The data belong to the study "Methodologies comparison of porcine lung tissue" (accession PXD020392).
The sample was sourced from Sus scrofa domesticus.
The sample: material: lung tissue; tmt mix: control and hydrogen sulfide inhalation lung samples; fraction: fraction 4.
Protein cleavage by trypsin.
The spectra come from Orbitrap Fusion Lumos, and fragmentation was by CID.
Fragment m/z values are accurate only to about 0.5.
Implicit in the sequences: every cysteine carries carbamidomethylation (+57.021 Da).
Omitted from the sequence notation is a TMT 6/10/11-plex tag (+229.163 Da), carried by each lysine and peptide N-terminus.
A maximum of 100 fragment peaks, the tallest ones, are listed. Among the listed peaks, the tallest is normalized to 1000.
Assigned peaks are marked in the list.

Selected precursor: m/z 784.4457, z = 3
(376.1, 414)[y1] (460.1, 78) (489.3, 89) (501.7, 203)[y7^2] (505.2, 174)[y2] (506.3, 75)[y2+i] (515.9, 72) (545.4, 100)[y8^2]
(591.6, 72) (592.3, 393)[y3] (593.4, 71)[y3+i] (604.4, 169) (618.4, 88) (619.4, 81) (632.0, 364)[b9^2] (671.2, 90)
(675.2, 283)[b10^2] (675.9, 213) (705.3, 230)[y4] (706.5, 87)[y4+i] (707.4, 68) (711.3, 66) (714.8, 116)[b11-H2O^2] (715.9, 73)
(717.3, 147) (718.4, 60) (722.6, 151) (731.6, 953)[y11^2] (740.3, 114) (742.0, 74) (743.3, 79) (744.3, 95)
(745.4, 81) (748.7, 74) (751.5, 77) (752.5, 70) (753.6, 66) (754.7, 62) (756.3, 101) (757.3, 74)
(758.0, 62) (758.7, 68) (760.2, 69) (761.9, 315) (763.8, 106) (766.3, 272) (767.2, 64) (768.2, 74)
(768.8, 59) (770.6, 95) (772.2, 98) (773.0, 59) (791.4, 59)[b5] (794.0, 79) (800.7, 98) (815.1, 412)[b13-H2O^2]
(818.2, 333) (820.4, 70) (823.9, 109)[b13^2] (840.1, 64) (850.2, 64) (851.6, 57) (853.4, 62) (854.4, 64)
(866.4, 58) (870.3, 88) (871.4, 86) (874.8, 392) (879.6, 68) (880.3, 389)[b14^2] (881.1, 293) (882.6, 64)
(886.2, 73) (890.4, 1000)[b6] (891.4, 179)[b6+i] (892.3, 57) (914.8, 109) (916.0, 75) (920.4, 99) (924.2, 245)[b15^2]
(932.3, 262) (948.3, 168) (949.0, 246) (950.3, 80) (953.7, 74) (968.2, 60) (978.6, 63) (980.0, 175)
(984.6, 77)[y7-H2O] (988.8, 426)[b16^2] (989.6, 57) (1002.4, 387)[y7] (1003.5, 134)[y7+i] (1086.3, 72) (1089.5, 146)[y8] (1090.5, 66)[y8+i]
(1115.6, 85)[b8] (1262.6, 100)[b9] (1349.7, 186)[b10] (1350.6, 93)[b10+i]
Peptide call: FLATEVPQFSPSLISEK 99%
PTMs: only the fixed ones
Explained intensity: 50%
Bonds covered: 9 of 16
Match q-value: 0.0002
Protein: Metal transporter (CNNM4, A0A8D1QWH8)
Protein positions: 557-573
Organism: Sus scrofa
Neutral mass: 2350.315 Da